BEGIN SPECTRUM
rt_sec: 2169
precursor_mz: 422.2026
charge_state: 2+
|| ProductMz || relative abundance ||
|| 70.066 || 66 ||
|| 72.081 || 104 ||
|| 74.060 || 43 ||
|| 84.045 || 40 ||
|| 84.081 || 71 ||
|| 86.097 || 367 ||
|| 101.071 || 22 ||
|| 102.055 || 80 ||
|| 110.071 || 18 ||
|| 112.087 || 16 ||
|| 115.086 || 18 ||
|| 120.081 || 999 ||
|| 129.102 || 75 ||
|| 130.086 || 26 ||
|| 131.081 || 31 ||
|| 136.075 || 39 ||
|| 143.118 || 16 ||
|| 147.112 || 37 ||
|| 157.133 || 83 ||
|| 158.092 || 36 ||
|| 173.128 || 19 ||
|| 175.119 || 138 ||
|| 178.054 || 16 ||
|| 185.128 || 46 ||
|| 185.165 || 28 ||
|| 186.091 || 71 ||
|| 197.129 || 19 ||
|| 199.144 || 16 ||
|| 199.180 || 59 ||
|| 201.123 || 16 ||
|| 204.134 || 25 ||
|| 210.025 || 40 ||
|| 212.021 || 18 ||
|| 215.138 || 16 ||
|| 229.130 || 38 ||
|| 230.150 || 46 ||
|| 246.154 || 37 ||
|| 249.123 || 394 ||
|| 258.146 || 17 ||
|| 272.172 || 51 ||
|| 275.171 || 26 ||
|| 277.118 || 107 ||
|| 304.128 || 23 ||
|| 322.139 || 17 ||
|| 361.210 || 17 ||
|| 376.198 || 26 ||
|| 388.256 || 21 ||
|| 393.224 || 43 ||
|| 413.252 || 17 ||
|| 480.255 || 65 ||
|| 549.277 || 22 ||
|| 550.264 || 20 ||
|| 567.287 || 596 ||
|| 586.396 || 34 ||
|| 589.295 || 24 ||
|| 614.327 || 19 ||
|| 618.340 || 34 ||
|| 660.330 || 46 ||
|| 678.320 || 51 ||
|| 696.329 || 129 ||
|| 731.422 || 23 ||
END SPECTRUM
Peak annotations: y1 (175.119) | y2 (246.154) | y3 (393.224) | y4 (480.255) | y5 (567.287) | y6 (696.329) | b2 (277.118) | y1-NH3 (158.092) | y2-NH3 (229.130) | y3-NH3 (376.198) | y5-H2O (549.277) | y5-NH3 (550.264) | y6-H2O (678.320) | a2 (249.123) | internal-SSF-H2O (304.128) | internal-SSF (322.139) | Imm-E-H2O (84.045) | Imm-E (102.055) | Imm-R-NH3 (112.087) | Imm-F (120.081)
Sequence: FESSFAR
Confidence: confident
Next best: none
Molecular formula: C38H54N10O12; Theoretical neutral mass: 842.3923 Da; Precursor error: -1.9 ppm; Explained intensity: 62%; Backbone bonds with an ion: 6 of 6; Measured neutral mass: 842.391 Da; Stretches of unproven order: none

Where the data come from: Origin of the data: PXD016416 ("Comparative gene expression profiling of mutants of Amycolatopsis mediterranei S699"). Sample source (organism): Amycolatopsis mediterranei S699. Experimental condition: material: cells. Peptides were generated by digestion with trypsin. Analysis was carried out on Q Exactive.